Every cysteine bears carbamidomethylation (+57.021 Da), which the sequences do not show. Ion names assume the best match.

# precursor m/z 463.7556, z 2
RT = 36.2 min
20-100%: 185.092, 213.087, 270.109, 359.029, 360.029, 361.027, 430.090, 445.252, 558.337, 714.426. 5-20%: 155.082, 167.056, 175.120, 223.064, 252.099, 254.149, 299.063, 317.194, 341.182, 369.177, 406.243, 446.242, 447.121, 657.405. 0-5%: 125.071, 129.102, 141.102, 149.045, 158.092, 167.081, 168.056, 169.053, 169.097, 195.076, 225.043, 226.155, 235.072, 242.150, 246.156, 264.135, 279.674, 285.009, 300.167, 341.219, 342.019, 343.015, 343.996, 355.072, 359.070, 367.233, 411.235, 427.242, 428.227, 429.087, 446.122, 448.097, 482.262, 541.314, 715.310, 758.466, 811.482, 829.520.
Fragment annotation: 175.120 y1+; 246.156 y2+; 317.194 y3+; 445.252 y4+; 558.337 y5+; 279.674 y5++; 657.405 y6+; 714.426 y7+; 811.482 y8+; 406.243 y8++; 213.087 b2+; 270.109 b3+; 369.177 b4+; 482.262 b5+; 158.092 y1-NH3+; 300.167 y3-NH3+; 427.242 y4-H2O+; 428.227 y4-NH3+; 541.314 y5-NH3+; 195.076 b2-H2O+; 252.099 b3-H2O+; 185.092 a2+; 341.182 a4+; 155.082 internal PG; 242.150 internal LQ; 254.149 internal PGV; 341.219 internal VLQ; 367.233 internal PGVL
Likeliest peptide: DPGVLQAAR (almost certain)
PTMs: none
Molecular formula: C39H67N13O13
Precursor mass error: -1.6 ppm
Explained intensity: 58%
Bonds covered: 8 of 8
Protein: Cystatin-F (CST7, O76096)
Measured neutral mass: 925.497 Da

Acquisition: The analysed material came from Homo sapiens. Note that fragmentation was by HCD.